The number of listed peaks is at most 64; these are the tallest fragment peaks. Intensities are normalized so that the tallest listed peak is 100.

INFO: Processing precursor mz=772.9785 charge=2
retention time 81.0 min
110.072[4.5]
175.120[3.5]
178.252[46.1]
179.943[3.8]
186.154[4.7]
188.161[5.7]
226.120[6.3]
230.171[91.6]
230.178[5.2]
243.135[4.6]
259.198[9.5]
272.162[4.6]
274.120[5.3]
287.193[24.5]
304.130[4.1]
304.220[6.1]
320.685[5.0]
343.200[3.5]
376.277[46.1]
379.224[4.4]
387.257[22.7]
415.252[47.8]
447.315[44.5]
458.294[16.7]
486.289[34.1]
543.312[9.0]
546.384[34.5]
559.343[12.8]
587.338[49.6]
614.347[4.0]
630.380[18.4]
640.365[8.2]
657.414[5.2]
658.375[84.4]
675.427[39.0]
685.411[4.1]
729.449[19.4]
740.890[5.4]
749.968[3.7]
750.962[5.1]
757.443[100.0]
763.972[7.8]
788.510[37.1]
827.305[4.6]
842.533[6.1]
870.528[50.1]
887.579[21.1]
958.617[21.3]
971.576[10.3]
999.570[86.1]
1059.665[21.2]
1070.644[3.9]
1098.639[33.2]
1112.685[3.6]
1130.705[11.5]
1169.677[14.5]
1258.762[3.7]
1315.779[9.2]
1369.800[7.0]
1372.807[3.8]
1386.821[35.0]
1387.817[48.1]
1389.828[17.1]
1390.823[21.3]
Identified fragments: y1 = 376.277, y2 = 447.315, y3 = 546.384, y4 = 675.427, y5 = 788.510, y6 = 887.579, y7 = 958.617, y8 = 1059.665, y9 = 1130.705, y10 = 1258.762, b1 = 287.193, b2 = 415.252, b3 = 486.289, b4 = 587.338, b5 = 658.375, b6 = 757.443, b7 = 870.528, b8 = 999.570, b9 = 1098.639, b10 = 1169.677, y4-H2O = 657.414, y9-H2O = 1112.685, b5-H2O = 640.365, a1 = 259.198, a2 = 387.257, a3 = 458.294, a4 = 559.343, a5 = 630.380, a6 = 729.449, a7 = 842.533, a8 = 971.576, a9 = 1070.644, p-H2O 2+ = 763.972, internal-IE = 243.135, internal-TAV = 272.162, internal-ATAV = 343.200, whole tag = 230.171
Proposed peptides: {"[TMT6plex]-GQATAVIEVAK[TMT6plex]": "99%"}
Mods: a TMT 6/10/11-plex tag on the N-terminus and a TMT 6/10/11-plex tag on K11; Mass error: +5.5 ppm; Matched intensity: 79%; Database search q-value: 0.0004; Source protein: IMP dehydrogenase (Dhaf_3214, B8G1I1); Position in protein: 330-340; Species: Desulfitobacterium hafniense; Neutral mass: 1543.942 Da; Residues the ladder does not order: none

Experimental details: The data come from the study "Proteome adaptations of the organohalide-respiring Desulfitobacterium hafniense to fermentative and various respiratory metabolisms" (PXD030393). This sample is of Desulfitobacterium hafniense DCB-2 origin. Sample conditions: strain: DCB-2; material: cells; extract: OFF-Gel peptide fraction; fraction: 04. Protein cleavage by trypsin. Instrument: Orbitrap Fusion Lumos; fragmentation: HCD.